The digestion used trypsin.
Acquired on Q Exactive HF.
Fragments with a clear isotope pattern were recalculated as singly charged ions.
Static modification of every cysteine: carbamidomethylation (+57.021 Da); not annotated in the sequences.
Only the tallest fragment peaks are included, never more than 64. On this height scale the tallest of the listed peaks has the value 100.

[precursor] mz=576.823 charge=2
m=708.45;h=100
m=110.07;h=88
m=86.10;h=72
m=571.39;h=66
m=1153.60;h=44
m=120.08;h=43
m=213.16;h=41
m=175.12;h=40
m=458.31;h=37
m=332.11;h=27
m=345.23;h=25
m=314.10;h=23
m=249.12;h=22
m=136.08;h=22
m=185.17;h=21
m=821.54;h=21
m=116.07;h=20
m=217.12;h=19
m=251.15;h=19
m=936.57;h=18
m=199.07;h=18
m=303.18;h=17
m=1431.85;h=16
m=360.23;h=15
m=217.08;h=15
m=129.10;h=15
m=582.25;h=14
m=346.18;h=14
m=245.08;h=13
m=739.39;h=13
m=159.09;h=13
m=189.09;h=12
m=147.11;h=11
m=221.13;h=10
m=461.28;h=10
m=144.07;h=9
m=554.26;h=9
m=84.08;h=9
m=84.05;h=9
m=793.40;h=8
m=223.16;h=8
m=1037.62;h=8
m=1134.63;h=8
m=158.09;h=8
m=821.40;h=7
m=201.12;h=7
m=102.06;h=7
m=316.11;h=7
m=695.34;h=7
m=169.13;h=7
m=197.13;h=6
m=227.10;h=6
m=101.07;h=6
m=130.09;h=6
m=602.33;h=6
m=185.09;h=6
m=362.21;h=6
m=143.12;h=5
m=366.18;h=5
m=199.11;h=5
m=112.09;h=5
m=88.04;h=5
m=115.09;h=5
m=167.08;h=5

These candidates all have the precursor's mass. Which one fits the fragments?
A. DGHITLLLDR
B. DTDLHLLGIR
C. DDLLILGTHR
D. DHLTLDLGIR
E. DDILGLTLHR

Candidate B, DTDLHLLGIR. Matched b and y ions per candidate: 2 for A, 12 for B, 2 for C, 6 for D and 2 for E.

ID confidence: confident, 99%
Peaks accounted for: {"86.10": "imm. L/I", "88.04": "a1", "110.07": "imm. H", "112.09": "imm. R-NH3", "158.09": "y1-NH3", "175.12": "y1", "189.09": "a2", "199.07": "b2-H2O", "217.08": "b2", "223.16": "int LH-CO", "251.15": "int LH", "314.10": "b3-H2O", "332.11": "b3", "345.23": "y3", "366.18": "int DLH", "458.31": "y4", "554.26": "a5", "571.39": "y5", "582.25": "b5", "695.34": "b6", "708.45": "y6", "821.54": "y7", "936.57": "y8", "1037.62": "y9"}